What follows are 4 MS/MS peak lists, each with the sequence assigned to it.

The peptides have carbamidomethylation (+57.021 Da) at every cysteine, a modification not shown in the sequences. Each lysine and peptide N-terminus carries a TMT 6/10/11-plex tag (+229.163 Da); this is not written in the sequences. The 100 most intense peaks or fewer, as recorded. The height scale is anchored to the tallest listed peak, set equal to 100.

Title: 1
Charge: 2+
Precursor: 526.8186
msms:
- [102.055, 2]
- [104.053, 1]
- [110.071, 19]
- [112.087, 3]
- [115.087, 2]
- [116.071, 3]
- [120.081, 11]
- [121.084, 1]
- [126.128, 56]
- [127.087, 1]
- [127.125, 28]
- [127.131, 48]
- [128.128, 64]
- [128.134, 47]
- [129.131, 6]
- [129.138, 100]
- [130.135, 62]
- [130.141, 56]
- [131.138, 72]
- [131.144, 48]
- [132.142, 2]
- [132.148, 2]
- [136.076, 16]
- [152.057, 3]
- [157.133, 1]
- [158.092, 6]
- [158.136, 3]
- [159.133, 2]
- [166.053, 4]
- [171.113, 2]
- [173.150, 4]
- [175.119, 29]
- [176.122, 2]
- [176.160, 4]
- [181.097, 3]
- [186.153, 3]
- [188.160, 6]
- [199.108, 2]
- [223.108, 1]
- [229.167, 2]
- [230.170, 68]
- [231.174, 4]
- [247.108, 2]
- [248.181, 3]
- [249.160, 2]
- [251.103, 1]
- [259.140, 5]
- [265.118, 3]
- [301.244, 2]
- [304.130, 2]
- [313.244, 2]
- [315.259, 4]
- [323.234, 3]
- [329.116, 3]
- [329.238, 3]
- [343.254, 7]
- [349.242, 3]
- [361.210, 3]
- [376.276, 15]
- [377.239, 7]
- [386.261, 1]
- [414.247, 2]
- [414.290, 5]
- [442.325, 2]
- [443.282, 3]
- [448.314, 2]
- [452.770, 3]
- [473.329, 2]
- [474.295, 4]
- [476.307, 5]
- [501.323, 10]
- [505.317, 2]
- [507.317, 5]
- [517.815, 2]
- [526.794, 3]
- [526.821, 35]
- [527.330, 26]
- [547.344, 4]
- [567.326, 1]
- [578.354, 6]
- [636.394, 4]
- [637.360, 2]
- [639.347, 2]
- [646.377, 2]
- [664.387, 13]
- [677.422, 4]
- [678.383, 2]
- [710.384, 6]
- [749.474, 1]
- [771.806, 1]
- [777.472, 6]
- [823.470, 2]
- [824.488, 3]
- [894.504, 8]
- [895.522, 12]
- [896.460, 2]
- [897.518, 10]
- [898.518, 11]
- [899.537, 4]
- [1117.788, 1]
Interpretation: LASYLTR (confidence 98%)
Precursor mass error: -0.2 ppm
Matched intensity: 76%
Species: Homo sapiens
Ion assignments: 175.119 y1+ +R | 639.347 y5+ | 710.384 y6+ +A | 343.254 b1+ +L | 414.290 b2+ +A | 501.323 b3+ +S | 664.387 b4+ +Y | 777.472 b5+ +L | 158.092 y1-NH3+ | 259.140 y2-NH3+ | 646.377 b4-H2O+ | 315.259 a1+ | 473.329 a3+ | 636.394 a4+ | 749.474 a5+ | 517.815 p-H2O++ | 526.821 p++ | 112.087 imm R-NH3 | 136.076 imm Y | 230.170 cleaved tag | 126.128 tag reporter | 127.125 tag reporter | 127.131 tag reporter | 128.128 tag reporter | 128.134 tag reporter | 129.131 tag reporter | 129.138 tag reporter | 130.135 tag reporter | 130.141 tag reporter | 131.138 tag reporter | 131.144 tag reporter | 132.142 tag reporter M+1 | 132.148 tag reporter M+1 | 176.122 y1+ M+1 | 231.174 cleaved tag M+1

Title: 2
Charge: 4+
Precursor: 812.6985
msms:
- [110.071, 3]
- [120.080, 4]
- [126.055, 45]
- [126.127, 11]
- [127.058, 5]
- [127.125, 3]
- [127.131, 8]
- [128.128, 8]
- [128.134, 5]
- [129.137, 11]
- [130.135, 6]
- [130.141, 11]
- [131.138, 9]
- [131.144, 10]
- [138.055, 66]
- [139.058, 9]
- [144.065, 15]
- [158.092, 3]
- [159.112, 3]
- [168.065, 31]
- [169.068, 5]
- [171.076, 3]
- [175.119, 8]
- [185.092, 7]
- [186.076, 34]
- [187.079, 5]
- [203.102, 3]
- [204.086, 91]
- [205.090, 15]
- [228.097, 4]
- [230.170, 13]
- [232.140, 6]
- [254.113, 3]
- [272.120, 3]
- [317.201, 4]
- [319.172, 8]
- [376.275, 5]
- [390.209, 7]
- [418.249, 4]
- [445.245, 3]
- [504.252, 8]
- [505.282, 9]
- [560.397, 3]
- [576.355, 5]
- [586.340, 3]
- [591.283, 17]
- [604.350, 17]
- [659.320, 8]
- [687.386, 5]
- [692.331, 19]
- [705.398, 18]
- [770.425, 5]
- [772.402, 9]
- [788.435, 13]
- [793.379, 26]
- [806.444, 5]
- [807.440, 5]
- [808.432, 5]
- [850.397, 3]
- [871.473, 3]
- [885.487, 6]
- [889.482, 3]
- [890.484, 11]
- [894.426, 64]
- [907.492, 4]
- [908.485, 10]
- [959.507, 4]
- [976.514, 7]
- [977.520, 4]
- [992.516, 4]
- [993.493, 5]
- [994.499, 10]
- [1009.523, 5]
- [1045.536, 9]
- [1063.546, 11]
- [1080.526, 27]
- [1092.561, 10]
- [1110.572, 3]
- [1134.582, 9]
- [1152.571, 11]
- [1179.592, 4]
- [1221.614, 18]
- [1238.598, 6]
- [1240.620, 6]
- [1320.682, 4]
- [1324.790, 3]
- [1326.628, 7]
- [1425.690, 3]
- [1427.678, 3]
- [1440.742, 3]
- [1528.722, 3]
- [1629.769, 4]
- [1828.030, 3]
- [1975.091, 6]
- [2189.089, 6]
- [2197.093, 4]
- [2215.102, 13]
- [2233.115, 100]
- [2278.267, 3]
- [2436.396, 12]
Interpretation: EGDQLLSTTVFFENIKYEDALK (confidence 90%)
Precursor mass error: +0.5 ppm
Matched intensity: 14%
Species: Homo sapiens
Ion assignments: 376.275 y1+ +K | 560.397 y3+ +AL | 1324.790 y7+ | 1828.030 y11+ | 1975.091 y12+ +F | 788.435 y16+++ | 659.320 b4+ | 772.402 b5+ +L | 885.487 b6+ +L | 120.080 imm F | 230.170 cleaved tag | 126.127 tag reporter | 127.125 tag reporter | 127.131 tag reporter | 128.128 tag reporter | 128.134 tag reporter | 129.137 tag reporter | 130.135 tag reporter | 130.141 tag reporter | 131.138 tag reporter | 131.144 tag reporter

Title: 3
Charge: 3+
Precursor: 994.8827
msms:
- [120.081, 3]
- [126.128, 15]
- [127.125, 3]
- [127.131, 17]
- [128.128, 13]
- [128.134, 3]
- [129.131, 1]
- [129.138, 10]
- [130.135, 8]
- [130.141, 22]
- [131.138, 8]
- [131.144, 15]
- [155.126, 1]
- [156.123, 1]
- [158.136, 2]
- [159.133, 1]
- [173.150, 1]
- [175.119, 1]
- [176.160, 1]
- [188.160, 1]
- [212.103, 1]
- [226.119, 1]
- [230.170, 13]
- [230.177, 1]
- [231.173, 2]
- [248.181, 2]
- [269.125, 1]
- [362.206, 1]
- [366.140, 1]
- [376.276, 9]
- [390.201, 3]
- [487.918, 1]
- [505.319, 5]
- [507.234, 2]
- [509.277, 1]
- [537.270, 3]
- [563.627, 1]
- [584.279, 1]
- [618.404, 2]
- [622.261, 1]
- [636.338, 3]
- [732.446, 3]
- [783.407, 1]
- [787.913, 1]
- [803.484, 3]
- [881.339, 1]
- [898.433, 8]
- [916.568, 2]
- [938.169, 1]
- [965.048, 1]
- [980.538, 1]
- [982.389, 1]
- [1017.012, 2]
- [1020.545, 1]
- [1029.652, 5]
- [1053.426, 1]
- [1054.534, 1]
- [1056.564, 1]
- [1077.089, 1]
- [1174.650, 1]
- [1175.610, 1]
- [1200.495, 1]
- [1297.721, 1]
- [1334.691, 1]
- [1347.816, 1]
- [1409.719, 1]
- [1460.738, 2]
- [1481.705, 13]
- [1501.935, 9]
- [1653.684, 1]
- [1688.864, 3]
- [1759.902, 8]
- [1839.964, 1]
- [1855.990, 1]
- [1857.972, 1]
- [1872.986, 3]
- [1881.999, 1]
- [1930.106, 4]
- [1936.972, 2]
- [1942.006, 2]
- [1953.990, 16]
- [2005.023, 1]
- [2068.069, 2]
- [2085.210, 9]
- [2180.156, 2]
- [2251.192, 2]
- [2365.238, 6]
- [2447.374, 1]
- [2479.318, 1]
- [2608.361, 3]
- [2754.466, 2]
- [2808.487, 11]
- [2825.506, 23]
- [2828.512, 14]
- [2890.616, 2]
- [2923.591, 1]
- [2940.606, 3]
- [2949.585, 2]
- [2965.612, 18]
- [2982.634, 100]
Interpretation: CFVFDRPTNDKDLLANIEK (confidence 99%)
Precursor mass error: +0.3 ppm
Matched intensity: 70%
Species: Homo sapiens
Ion assignments: 376.276 y1+ +K | 505.319 y2+ +E | 618.404 y3+ +I | 732.446 y4+ +N | 803.484 y5+ +A | 916.568 y6+ +L | 1029.652 y7+ +L | 1501.935 y9+ +KD | 965.048 y13++ | 2085.210 y14+ +R | 390.201 b1+ +C | 537.270 b2+ +F | 636.338 b3+ +V | 783.407 b4+ +F | 898.433 b5+ +D | 1054.534 b6+ +R | 1481.705 b10+ | 1953.990 b12+ +KD | 2180.156 b14+ +LL | 2251.192 b15+ +A | 2365.238 b16+ +N | 1936.972 b12-NH3+ | 362.206 a1+ | 509.277 a2+ | 2982.634 p+ | 120.081 imm F | 230.170 cleaved tag | 126.128 tag reporter | 127.125 tag reporter | 127.131 tag reporter | 128.128 tag reporter | 128.134 tag reporter | 129.131 tag reporter | 129.138 tag reporter | 130.135 tag reporter | 130.141 tag reporter | 131.138 tag reporter | 131.144 tag reporter | 231.173 cleaved tag M+1

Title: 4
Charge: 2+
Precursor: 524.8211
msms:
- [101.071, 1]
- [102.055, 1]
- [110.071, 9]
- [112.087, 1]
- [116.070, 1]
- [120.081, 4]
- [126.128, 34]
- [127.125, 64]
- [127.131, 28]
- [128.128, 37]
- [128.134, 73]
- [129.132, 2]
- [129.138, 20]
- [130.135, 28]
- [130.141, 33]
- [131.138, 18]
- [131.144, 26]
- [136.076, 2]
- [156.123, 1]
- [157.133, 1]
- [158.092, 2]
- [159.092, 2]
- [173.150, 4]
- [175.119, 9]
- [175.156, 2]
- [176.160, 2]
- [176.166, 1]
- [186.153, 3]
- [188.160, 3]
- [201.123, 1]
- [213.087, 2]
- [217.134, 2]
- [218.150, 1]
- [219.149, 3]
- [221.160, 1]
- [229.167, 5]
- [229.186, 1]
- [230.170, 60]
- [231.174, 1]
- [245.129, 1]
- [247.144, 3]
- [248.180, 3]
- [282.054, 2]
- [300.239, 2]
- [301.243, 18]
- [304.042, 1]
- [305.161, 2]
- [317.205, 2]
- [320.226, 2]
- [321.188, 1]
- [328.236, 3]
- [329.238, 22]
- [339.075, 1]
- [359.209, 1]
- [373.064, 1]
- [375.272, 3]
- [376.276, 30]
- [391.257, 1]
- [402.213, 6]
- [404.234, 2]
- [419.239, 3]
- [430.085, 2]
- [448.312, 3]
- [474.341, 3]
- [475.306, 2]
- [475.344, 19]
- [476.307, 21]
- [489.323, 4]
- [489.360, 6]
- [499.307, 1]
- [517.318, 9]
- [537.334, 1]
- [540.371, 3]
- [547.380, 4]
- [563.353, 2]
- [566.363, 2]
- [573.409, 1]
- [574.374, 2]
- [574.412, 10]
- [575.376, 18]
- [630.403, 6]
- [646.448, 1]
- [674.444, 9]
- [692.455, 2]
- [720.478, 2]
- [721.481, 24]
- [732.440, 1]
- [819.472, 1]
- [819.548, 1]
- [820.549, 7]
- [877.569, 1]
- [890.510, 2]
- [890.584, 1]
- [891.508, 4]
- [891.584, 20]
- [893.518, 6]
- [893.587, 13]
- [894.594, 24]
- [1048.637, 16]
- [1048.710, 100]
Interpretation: SSIIPFR (confidence 90%)
Precursor mass error: -0.3 ppm
Matched intensity: 52%
Species: Homo sapiens
Ion assignments: 175.119 y1+ +R | 419.239 y3+ +PF | 732.440 y6+ +SII | 317.205 b1+ +S | 404.234 b2+ +S | 517.318 b3+ +I | 630.403 b4+ +I | 158.092 y1-NH3+ | 305.161 y2-NH3+ | 402.213 y3-NH3+ | 499.307 b3-H2O+ | 489.323 a3+ | 1048.637 p+ | 112.087 imm R-NH3 | 120.081 imm F | 230.170 cleaved tag | 126.128 tag reporter | 127.125 tag reporter | 127.131 tag reporter | 128.128 tag reporter | 128.134 tag reporter | 129.132 tag reporter | 129.138 tag reporter | 130.135 tag reporter | 130.141 tag reporter | 131.138 tag reporter | 131.144 tag reporter | 231.174 cleaved tag M+1

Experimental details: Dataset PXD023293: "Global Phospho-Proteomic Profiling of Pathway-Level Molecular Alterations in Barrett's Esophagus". The analysed material came from Homo sapiens. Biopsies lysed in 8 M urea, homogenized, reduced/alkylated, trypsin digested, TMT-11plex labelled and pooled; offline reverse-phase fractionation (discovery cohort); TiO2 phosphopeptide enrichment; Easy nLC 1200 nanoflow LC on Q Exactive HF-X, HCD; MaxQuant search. Digest: trypsin. Spectrometer: Q Exactive HF-X. The software merged each recognised isotope cluster into one peak at charge 1.